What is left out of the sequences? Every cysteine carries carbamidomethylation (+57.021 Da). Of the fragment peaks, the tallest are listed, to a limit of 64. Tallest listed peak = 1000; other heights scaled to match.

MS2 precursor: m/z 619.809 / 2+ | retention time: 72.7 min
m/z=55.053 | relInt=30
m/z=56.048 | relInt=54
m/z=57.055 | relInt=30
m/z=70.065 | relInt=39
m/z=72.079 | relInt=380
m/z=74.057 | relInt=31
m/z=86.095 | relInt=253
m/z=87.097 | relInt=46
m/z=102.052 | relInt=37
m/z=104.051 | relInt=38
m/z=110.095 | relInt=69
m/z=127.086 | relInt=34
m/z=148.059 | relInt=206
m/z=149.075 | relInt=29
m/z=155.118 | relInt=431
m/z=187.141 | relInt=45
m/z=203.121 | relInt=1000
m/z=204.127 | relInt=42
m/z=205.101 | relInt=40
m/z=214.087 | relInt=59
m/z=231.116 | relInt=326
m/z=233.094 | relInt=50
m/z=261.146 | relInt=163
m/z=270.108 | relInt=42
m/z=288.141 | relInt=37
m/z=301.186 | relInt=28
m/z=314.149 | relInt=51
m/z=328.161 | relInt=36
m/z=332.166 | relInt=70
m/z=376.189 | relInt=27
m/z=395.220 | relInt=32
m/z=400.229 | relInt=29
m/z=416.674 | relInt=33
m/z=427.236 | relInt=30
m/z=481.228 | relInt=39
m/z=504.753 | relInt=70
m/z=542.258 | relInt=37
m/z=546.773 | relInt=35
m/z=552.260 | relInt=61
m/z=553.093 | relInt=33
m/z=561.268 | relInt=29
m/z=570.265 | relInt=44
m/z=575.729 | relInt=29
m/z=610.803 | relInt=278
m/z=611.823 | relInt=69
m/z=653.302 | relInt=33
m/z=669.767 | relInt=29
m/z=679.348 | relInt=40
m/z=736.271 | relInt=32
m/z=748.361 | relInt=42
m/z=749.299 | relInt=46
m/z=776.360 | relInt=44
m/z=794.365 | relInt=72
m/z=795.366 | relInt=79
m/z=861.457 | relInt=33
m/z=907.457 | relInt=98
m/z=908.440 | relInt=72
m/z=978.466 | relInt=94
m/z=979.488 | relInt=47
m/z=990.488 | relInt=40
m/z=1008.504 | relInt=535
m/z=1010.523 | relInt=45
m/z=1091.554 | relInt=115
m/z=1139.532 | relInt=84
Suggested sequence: VMTLDRFDLE
Est. probability: 0.99
PTMs: none
Calculated mass: 1237.6013 Da
Backbone bonds with an ion: 7 of 9
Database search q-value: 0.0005
Protein: Catalase-peroxidase (perA, I3R5Q4)
Species: Haloferax mediterranei
Precursor neutral mass: 1237.603 Da
Peak annotations: y1+ 148.059 | y2+ 261.146 | y5+ 679.348 | y6+ 794.365 | y7+ 907.457 | y8+ 1008.504 | y8++ 504.753 | y9+ 1139.532 | y9++ 570.265 | b2+ 231.116 | b3+ 332.166 | b8+ 978.466 | b9+ 1091.554 | y6-H2O+ 776.360 | y8-H2O+ 990.488 | y9-H2O++ 561.268 | b3-H2O+ 314.149 | b4-H2O+ 427.236 | b5-H2O+ 542.258 | b8-NH3++ 481.228 | a2+ 203.121 | prec-H2O++ 610.803 | internal-MT-CO 205.101 | internal-MT 233.094 | immonium V 72.079 | immonium L/I 86.095 | immonium M 104.051 | immonium L/I isotope 87.097

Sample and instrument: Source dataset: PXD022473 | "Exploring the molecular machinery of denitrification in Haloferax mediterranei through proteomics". Sample source (organism): Haloferax mediterranei ATCC 33500. Sample conditions: strain: R-4 (ATCC 33500); material: membrane fraction (detergent micelles); genotype: wild type; treatment: anaerobic with 50 mM nitrate (denitrifying); time: 6 days anaerobic incubation; medium: 20% salt water with 0.5% yeast extract; extract: Triton X-100 solubilised membrane proteins; method: reversed-phase peptide LC, positive ESI QTOF, Auto MS/MS. Proteolysis: trypsin. Dissociation method: CID.